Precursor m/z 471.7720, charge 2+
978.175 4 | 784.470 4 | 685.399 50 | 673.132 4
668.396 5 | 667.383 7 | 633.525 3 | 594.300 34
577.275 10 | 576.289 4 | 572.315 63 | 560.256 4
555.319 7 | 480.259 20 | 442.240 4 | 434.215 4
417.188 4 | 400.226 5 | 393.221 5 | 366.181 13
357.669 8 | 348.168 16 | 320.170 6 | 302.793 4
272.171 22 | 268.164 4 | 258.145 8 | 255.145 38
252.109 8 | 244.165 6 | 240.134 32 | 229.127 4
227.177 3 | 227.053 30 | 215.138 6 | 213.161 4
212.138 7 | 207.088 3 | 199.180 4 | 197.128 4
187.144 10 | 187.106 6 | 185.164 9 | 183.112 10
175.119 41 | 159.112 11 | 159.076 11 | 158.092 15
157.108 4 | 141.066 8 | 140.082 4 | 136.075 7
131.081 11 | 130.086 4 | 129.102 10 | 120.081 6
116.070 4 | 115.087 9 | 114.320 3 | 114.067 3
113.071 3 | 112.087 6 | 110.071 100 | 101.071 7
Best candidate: ASVLTAQPR
Estimated probability: 0.99
Molecular formula: C40H71N13O13
Explained intensity: 49%
Cleavages seen: 6 of 8
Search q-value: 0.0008
Precursor neutral mass: 941.529 Da
Interpreted peaks: 101.071 is immonium Q; 112.087 is immonium R-NH3; 131.081 is a2; 141.066 is b2-H2O; 157.108 is y1-H2O; 158.092 is y1-NH3; 159.076 is b2; 159.112 is internal-SV-CO; 175.119 is y1; 185.164 is internal-VL-CO; 187.106 is internal-SV; 187.144 is internal-LT-CO; 197.128 is internal-LT-H2O; 213.161 is internal-VL; 215.138 is internal-LT; 240.134 is b3-H2O; 255.145 is y2-NH3; 258.145 is b3; 272.171 is y2; 400.226 is y3; 572.315 is y5; 667.383 is y6-H2O; 685.399 is y6; 784.470 is y7

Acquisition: The sample comes from Homo sapiens. Sample details: strain: HEK293T; material: whole-cell lysate; extract: none (whole-cell digest); pool: Control-PEROXO and HA-PEROXO cells combined, high pH fractionated. Proteins were subjected to digestion with trypsin. The instrument was Q Exactive HF-X.